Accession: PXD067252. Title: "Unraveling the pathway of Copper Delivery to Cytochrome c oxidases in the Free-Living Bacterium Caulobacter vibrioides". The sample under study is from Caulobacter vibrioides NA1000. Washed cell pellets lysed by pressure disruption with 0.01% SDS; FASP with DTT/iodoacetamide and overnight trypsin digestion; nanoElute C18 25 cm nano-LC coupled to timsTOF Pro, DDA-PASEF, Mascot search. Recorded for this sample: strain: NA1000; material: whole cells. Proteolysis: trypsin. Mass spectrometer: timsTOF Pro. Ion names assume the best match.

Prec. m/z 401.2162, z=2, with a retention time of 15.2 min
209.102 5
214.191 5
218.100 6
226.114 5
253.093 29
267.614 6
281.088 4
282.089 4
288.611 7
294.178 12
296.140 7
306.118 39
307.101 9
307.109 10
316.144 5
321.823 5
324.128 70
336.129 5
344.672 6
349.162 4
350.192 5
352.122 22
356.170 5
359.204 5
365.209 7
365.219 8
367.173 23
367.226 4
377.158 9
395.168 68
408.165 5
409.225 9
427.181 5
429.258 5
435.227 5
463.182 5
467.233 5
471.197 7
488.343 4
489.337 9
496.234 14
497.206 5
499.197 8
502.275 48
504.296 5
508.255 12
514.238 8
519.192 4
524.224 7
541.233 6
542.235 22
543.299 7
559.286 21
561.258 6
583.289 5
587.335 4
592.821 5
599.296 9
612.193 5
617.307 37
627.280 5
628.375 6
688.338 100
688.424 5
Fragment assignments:
294.178 → y2 +FK
365.219 → y3 +A
502.275 → y4 +H
617.307 → y5 +D
688.338 → y6 +A
344.672 → y6++
508.255 → b5
599.296 → y5-H2O
324.128 → int ADH
356.170 → int HAF
395.168 → int ADHA
471.197 → int DHAF
Interpretation: IADHAFK [95%]
Formula: C37H56N10O10
Calculated mass: 800.4181 Da
Bond coverage: 5 of 6
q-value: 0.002
Protein: Aminopeptidase N (CCNA_03680, A0A0H3CCT8)
Cleavage: one end was not made by the enzyme
Stretches of unproven order: F6-K7